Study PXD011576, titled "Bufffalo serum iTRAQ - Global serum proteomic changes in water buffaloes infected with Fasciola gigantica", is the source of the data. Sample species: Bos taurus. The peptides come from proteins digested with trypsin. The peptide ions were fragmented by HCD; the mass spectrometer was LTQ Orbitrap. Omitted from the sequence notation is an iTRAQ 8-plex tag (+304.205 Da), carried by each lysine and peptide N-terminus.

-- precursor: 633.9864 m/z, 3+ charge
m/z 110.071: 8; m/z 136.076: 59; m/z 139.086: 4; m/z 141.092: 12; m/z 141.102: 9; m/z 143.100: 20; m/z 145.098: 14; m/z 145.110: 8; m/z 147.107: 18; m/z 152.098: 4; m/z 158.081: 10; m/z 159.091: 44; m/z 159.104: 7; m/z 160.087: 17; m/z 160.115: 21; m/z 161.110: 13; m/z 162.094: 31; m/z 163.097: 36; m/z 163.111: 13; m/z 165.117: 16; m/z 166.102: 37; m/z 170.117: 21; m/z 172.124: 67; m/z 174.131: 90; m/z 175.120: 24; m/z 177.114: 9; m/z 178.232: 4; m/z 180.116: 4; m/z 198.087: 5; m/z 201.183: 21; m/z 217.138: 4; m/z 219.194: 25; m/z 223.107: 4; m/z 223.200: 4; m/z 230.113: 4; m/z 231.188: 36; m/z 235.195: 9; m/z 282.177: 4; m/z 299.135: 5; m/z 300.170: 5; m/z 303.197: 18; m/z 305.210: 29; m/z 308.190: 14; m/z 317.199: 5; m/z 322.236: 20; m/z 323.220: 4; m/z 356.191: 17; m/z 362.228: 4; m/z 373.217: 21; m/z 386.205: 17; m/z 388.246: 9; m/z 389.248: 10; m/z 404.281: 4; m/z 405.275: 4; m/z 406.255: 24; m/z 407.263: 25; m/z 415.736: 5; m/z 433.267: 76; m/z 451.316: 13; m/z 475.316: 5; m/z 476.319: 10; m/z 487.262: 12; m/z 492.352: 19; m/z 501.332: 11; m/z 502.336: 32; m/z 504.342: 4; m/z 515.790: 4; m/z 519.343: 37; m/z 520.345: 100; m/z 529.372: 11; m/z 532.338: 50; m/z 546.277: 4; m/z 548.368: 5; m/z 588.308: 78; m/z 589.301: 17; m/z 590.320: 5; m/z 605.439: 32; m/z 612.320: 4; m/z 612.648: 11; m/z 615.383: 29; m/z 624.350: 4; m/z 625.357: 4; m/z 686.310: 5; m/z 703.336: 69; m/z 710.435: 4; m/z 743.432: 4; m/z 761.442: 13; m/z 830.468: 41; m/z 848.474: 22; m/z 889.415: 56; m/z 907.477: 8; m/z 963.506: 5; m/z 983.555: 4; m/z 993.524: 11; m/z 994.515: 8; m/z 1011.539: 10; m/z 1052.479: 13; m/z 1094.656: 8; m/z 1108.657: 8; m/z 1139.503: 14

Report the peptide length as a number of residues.
A total of 13 residues.

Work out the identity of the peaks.
* 175.120 = y1 +R
* 373.217 = y3 +PT
* 487.262 = y4 +N
* 588.308 = y5 +T
* 703.336 = y6 +D
* 889.415 = y7 +W
* 1052.479 = y8 +Y
* 1139.503 = y9 +S
* 433.267 = b1 +Q
* 532.338 = b2 +V
* 761.442 = b4 +TQ
* 848.474 = b5 +S
* 1011.539 = b6 +Y
* 356.191 = y3-17
* 686.310 = y6-17
* 743.432 = b4-18
* 830.468 = b5-18
* 993.524 = b6-18
* 994.515 = b6-17
* 405.275 = a1
* 504.342 = a2
* 136.076 = immonium Y
* 159.091 = immonium W
* 305.210 = whole tag

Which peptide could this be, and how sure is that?
QVTQSYWDTNPTR, probability 0.99

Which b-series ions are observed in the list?
b1, b2, b4, b5 and b6.

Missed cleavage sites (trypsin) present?
None present.

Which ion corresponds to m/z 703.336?
m/z: 703.336 | Ion: y6 | Description: the last 6 residues (DTNPTR), charge 1+

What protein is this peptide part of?
Thrombospondin-1 (THBS1, Q28178), residues 1042 to 1054.